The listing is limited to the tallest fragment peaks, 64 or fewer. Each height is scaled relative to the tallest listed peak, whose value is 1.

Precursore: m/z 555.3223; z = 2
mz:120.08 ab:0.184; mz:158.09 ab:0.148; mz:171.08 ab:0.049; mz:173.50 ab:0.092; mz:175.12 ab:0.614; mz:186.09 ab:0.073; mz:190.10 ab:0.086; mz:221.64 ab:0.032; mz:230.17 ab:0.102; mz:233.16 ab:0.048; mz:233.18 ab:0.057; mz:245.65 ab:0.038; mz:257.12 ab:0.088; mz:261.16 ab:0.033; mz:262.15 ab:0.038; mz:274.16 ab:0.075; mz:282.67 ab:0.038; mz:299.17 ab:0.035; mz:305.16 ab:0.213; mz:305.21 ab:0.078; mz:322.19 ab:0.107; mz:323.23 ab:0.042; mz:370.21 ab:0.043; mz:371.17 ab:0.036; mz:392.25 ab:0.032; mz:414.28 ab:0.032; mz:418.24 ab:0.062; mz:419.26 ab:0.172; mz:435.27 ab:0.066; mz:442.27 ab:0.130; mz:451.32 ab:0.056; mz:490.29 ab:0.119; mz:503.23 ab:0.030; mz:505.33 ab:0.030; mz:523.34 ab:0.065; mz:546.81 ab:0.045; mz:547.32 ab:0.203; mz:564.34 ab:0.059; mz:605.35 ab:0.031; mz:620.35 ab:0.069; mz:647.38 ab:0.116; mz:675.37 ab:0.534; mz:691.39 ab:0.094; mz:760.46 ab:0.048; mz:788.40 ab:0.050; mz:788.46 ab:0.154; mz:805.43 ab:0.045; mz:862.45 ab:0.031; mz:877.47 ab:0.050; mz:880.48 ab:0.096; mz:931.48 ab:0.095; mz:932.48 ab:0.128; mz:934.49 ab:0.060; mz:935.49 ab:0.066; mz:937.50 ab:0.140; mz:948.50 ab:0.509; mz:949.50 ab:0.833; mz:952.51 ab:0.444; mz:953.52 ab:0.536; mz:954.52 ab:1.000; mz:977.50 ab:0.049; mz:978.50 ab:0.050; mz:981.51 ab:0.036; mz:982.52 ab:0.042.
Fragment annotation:
  175.12 y1
  322.19 y2
  435.27 y3
  620.35 y5
  691.39 y6
  419.26 b1
  490.29 b2
  547.32 b3
  675.37 b4
  788.46 b5
  158.09 y1-NH3
  305.16 y2-NH3
  418.24 y3-NH3
  647.38 a4
  760.46 a5
  546.81 parent-NH3++
  257.12 internal AGQ
  299.17 internal GQI
  370.21 internal AGQI
  120.08 imm F
  305.21 cleaved tag
Call: [+304.2071]-NAGQIFR
Conf.: 0.99
Mods: a TMTpro tag on the N-terminus
Molecular formula: C43[13C]7H81N13[15N]2O13
Theoretical neutral mass: 1108.6314 Da
Error: -1.2 ppm
Share of listed intensity explained: 36%
Bond coverage: 6 of 6
Protein's organism: Rattus norvegicus

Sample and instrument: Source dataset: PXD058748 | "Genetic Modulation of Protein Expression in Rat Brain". In terms of species, the sample is from Rattus norvegicus. Sample details: material: whole brain. The proteins were cleaved with trypsin. Instrument: Orbitrap Fusion, HCD.